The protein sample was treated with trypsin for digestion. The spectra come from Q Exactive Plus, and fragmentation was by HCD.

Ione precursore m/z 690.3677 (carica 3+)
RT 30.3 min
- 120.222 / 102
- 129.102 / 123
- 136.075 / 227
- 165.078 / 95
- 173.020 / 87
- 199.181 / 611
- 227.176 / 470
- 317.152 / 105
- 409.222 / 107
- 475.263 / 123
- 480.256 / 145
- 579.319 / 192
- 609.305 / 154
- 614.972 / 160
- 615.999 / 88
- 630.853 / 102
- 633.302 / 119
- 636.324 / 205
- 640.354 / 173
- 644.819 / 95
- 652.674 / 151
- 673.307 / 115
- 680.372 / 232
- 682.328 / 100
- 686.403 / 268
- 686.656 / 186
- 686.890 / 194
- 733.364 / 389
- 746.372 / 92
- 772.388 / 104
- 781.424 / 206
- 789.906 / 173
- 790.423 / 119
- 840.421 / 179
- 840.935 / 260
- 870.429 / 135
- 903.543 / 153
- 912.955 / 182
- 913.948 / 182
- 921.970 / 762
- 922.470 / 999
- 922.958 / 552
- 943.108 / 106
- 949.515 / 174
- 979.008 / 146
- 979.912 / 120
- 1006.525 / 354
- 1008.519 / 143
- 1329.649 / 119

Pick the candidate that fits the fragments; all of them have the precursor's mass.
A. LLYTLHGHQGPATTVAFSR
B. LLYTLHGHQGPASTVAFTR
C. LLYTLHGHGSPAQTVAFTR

Choose A, LLYTLHGHQGPATTVAFSR.

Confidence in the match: 99%
Peak identities:
409.222: y3
480.256: y4
579.319: y5
680.372: y6
781.424: y7
949.515: y9
475.263: y9++
1006.525: y10
636.324: y12++
733.364: y14++
789.906: y15++
840.421: y16++
921.970: y17++
652.674: y18+++
227.176: b2
912.955: y17-H2O++
199.181: a2
136.075: Y immonium
922.470: y17++ M+1